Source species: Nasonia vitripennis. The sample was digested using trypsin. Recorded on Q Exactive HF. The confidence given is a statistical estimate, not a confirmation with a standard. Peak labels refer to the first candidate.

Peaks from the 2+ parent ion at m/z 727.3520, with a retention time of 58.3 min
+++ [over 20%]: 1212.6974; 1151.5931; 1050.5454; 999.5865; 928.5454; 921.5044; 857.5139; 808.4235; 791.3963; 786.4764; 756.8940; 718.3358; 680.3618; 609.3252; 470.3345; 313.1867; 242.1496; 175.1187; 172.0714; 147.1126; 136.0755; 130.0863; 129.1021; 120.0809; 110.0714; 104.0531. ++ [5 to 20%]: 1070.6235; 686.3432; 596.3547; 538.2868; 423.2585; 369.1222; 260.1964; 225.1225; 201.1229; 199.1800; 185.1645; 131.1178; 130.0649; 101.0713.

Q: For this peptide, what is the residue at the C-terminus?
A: Lysine, i.e. K.

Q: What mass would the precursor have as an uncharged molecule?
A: That works out to 1452.689 Da: (m/z − 1.00728) × 2.

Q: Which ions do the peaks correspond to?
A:
y1 +K: 147.1126
y2 +I: 260.1964
y3 +Y: 423.2585
y4 +D: 538.2868
y5 +A: 609.3252
y6 +A: 680.3618
y7 +Q: 808.4235
y8 +L: 921.5044
y9 +E: 1050.5454
y10 +T: 1151.5931
b2 +GN: 172.0714
y1-H2O: 129.1021
y1-NH3: 130.0863
y7-NH3: 791.3963
internal LQ: 242.1496
internal LQA: 313.1867
imm. Q: 101.0713
imm. M: 104.0531
imm. Y: 136.0755

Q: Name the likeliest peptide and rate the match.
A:
* GNMTELQAADYIK (confidence 99%)

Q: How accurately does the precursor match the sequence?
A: The calculated m/z equals 727.3532; accordingly, the error equals -1.7 ppm.

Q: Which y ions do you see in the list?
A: y1, y2, y3, y4, y5, y6, y7, y8, y9 and y10.

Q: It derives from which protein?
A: NADPH--cytochrome P450 reductase (A0A7M7QIP8), residues 670 to 682 (not unique: other genes encoding it, 4).